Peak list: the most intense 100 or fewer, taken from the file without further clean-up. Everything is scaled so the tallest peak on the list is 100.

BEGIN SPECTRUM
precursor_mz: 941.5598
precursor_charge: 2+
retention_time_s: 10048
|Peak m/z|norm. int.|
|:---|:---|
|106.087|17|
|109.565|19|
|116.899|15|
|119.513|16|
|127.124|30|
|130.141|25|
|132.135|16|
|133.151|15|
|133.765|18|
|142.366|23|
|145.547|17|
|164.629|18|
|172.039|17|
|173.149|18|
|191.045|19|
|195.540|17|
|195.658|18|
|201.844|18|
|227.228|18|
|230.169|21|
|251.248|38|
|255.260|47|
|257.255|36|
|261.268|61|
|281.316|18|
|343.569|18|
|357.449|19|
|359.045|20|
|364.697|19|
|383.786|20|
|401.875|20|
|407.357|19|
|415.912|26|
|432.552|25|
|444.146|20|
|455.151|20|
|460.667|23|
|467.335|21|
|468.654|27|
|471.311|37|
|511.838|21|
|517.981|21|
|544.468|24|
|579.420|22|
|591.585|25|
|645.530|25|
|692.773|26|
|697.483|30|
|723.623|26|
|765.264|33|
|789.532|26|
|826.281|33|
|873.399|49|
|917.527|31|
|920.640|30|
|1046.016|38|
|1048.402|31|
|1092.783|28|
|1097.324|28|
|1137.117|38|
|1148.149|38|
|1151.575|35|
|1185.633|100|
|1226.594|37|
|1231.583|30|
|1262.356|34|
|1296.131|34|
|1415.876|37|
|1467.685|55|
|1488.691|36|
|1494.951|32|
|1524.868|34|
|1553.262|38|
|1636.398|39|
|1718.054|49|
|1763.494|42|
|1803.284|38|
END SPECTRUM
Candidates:
1. (tmt)-QLLLPGNPQGTFLVR: 90%
Modified residues: a TMT 6/10/11-plex tag on the N-terminus
Chemical formula: C84[13C]4H145N22[15N]O22
Theoretical neutral mass: 1881.1039 Da
Matched intensity: 14%
Cleavages seen: 4 of 14
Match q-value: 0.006
Measured neutral mass: 1881.105 Da
Labelled peaks:
1185.633 y11
471.311 b2
1524.868 y14
917.527 y8
697.483 b4
127.124 tag reporter
130.141 tag reporter
230.169 cleaved tag

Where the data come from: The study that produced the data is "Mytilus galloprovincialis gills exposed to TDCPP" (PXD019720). Biological source: Mytilus galloprovincialis. Recorded for this sample: run type: fraction series; material: gills; mixed conditions: control, solvent control (acetone) and TDCPP 10 µg/L at 7 and 28 days; extract: high pH reversed-phase peptide fraction; fraction: fraction 8. Proteolysis: trypsin. The peptides were measured on LTQ Orbitrap Elite.